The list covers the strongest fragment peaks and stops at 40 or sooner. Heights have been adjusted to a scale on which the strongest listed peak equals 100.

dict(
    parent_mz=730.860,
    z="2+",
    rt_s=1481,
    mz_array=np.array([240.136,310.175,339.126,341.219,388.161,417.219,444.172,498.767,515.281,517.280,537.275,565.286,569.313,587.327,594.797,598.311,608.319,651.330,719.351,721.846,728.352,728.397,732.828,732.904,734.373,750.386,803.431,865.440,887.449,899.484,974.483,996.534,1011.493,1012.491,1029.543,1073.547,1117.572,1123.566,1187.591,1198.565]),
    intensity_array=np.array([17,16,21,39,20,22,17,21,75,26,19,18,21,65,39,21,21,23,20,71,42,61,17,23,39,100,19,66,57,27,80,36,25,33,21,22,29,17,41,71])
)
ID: C[+57.0215]INVSHSFVNQR
Certainty: very high
Competing matches: none found
Mods: carbamidomethylation on C1
Elemental formula: C61H97N21O19S
Bond coverage: 6 of 11
Peaks accounted for:
388.161,b3+
417.219,y3+
537.275,y9++
721.846,parent-H2O++
750.386,y6+
887.449,y7+
974.483,y8+
1073.547,y9+
1187.591,y10+

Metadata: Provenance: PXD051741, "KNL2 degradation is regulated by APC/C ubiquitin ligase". Derived from Arabidopsis thaliana. Sample conditions: extract: IgG bead affinity purification, in-gel tryptic digest. Protein cleavage by trypsin. Mass spectrometer: maXis.